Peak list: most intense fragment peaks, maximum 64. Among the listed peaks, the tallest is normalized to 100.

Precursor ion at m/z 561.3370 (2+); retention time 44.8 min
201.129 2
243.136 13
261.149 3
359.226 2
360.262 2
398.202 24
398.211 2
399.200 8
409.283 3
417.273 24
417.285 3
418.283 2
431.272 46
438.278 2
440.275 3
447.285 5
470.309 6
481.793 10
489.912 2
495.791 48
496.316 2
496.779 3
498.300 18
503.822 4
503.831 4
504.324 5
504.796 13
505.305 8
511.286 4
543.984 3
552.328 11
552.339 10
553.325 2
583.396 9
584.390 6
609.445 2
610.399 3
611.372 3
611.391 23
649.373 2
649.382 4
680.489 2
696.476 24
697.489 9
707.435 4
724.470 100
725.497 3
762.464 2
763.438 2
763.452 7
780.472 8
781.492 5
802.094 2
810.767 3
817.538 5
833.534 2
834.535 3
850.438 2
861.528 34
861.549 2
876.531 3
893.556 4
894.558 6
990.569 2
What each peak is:
  243.136 y(2)-H2O
  261.149 y(2)
  398.202 y(3)
  431.272 b(7)^2+
  438.278 y(7)-H2O^2+
  447.285 y(7)^2+
  470.309 a(4)
  495.791 b(8)^2+
  498.300 b(4)
  503.822 y(8)^2+
  504.324 y(8)^2+ M+1
  511.286 y(4)
  552.328 p-H2O^2+
  583.396 a(5)
  611.391 b(5)
  696.476 a(6)
  707.435 b(6)-NH3
  724.470 b(6)
  762.464 y(6)-H2O
  763.452 y(6)-NH3
  780.472 y(6)
  833.534 a(7)
  861.528 b(7)
  876.531 y(7)-NH3
  893.556 y(7)
  990.569 b(8)
Interpretation: DLIRILHEL
Estimated probability: 0.99
Elemental formula: C51H88N14O14 | Calculated monoisotopic mass: 1120.6604 Da | Intensity explained: 70% | Backbone bonds with an ion: 8 of 8 | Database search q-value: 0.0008 | Protein match: Cysteine dioxygenase type 1 (Cdo1, P60334) | Neutral mass: 1120.659 Da | Order not fixed by the main ion series: none

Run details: Derived from Mus musculus. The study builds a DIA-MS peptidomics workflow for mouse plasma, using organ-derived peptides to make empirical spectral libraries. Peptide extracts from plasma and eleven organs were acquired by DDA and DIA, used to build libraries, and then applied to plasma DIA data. The sample: material: liver; extract: endogenous peptide extract. These are peptides measured without any protease digest. Acquisition instrument: timsTOF HT.